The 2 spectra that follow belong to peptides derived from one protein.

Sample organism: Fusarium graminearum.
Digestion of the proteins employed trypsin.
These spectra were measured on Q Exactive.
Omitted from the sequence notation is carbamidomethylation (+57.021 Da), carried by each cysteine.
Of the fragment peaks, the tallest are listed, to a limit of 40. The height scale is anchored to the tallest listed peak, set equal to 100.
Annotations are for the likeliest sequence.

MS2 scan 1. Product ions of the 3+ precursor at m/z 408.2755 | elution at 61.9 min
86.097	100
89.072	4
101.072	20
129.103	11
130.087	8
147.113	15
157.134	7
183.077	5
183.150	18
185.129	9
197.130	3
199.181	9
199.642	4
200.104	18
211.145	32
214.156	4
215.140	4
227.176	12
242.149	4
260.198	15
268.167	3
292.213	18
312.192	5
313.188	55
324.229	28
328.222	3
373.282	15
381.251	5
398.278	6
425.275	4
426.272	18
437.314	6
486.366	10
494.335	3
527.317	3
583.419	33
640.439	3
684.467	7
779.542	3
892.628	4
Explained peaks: y1 at 147.113, y2 at 260.198, y3 at 373.282, y4 at 486.366, y5 at 583.419, y5++ at 292.213, y6 at 684.467, b2 at 185.129, b3 at 313.188, b4 at 426.272, y1-H2O at 129.103, y1-NH3 at 130.087, y7-H2O at 779.542, y8-H2O at 892.628, a2 at 157.134, a4 at 398.278, PL-CO internal at 183.150, LT-H2O internal at 197.130, LL-CO internal at 199.181, AQ internal at 200.104, PL internal at 211.145, QL-CO internal at 214.156, LT internal at 215.140, LL internal at 227.176, QL internal at 242.149, LTP internal at 312.192, PLL internal at 324.229, LLT internal at 328.222, LLTP internal at 425.275, PLLL internal at 437.314, Imm-L/I at 86.097, Imm-Q at 101.072
Putative IDs: {"IAQLLTPLLLK": 0.99}

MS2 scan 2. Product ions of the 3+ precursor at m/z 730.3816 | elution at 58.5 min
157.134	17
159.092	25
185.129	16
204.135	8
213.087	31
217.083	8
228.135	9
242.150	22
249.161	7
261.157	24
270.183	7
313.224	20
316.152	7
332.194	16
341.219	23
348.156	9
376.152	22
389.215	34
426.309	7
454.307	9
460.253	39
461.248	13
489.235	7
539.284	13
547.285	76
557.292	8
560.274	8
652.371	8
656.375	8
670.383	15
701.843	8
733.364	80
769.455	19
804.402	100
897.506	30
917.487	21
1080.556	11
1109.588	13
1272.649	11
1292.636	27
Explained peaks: y2 at 204.135, y3 at 261.157, y4 at 332.194, y5 at 389.215, y6 at 460.253, y7 at 547.285, y8 at 733.364, y9 at 804.402, y10 at 917.487, y11 at 1080.556, y13 at 1292.636, b2 at 185.129, b3 at 242.150, b4 at 341.219, b5 at 454.307, b7 at 670.383, b8 at 769.455, b9 at 897.506, b11 at 1109.588, b12 at 1272.649, y14-H2O++ at 701.843, b7-H2O at 652.371, a2 at 157.134, a4 at 313.224, a5 at 426.309, PD internal at 213.087, SE internal at 217.083, VQ internal at 228.135, LGV internal at 270.183, SEV internal at 316.152, PDY internal at 376.152, PDYI internal at 489.235, PDYIA internal at 560.274, Imm-W at 159.092
Putative IDs: {"ALGVLSEVQPDYIAWSAGAGGK": 0.99}

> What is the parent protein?
NAD(P)-binding domain-containing protein (FUG_LOCUS257620, A0A2H3FI94, Gibberella zeae).

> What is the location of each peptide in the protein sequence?
IAQLLTPLLLK (15-25), ALGVLSEVQPDYIAWSAGAGGK (70-91).

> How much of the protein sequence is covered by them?
12% of the sequence (33 out of 265 residues).